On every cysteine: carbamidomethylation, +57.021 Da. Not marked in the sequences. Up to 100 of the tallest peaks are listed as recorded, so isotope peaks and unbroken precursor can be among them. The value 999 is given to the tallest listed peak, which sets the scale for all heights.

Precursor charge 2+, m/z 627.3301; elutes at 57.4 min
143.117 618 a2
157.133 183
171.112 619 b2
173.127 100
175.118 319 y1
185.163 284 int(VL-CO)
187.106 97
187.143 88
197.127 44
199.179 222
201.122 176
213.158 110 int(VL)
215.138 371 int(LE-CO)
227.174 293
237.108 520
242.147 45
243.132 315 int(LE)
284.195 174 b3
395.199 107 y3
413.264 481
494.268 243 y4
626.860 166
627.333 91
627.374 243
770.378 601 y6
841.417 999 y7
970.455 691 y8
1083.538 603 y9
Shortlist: {"AVLEAFEVGYR": "firm, 99%"}
Molecular formula: C58H88N14O17 | Error: +0.4 ppm | Bonds covered: 7 of 10 | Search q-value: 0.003 | Precursor neutral mass: 1252.646 Da

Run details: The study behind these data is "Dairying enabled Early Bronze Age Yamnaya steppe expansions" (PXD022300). Protease: trypsin. MS/MS acquired on Q Exactive HF.